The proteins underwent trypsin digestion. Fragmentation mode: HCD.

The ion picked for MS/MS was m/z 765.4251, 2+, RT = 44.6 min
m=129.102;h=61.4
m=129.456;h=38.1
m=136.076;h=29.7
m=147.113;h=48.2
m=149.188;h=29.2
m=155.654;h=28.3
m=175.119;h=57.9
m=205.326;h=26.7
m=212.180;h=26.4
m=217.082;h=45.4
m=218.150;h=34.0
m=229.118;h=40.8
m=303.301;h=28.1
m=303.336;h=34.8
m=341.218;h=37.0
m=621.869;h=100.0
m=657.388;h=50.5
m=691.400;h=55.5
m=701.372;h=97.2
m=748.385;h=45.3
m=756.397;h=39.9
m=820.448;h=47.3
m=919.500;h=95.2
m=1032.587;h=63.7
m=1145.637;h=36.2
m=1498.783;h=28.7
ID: SEAPLIVEGHRPPK
Match probability: 0.99
Modified residues: none; Chemical formula: C68H112N20O20; Monoisotopic mass: 1528.8362 Da; Share of listed intensity explained: 45%; Measured neutral mass: 1528.836 Da
Identified fragments: 147.113 is y1 +K; 341.218 is y3 +PP; 691.400 is y6 +GHR; 820.448 is y7 +E; 1032.587 is y9 +IV; 621.869 is y11++ +PL; 657.388 is y12++ +A; 217.082 is b2 +SE; 129.102 is y1-H2O; 229.118 is internal-VE